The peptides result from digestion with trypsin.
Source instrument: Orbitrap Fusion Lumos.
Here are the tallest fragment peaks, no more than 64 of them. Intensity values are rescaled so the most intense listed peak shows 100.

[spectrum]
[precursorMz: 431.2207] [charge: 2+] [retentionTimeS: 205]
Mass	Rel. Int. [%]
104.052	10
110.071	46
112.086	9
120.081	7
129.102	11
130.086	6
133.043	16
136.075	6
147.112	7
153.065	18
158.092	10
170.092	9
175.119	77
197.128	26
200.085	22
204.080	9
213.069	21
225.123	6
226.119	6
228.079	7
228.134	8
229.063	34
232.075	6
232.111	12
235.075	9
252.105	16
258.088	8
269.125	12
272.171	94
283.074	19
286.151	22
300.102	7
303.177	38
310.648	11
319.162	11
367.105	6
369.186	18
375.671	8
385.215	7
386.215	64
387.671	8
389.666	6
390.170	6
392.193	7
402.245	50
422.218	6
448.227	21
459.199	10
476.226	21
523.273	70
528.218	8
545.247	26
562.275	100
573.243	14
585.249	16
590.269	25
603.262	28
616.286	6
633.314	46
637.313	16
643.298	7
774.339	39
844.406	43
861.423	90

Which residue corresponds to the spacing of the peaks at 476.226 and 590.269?
Here the gap is 114.043, a match for asparagine (N) with its residue mass of 114.043.

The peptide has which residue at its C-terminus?
It is arginine (R).

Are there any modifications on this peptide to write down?
Yes, the peptide bears cyclisation to pyroglutamate on the N-terminus.

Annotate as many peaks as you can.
{"175.119": "y1 +R", "272.171": "y2 +P", "386.215": "y3 +N", "523.273": "y4 +H", "637.313": "y5 +N", "319.162": "y5++", "225.123": "b2 +[-17.0265]-QL", "476.226": "b4 +NH", "590.269": "b5 +N", "158.092": "y1-NH3", "369.186": "y3-NH3", "310.648": "y5-NH3++", "459.199": "b4-NH3", "573.243": "b5-NH3", "197.128": "a2", "448.227": "a4", "562.275": "a5", "422.218": "p-H2O++", "110.071": "immonium H", "112.086": "immonium R-NH3"}

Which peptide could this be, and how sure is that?
[-17.0265]-QLNHNPR (very high)

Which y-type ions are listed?
y1, y2, y3, y4 and y5.

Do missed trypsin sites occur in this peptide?
It has none.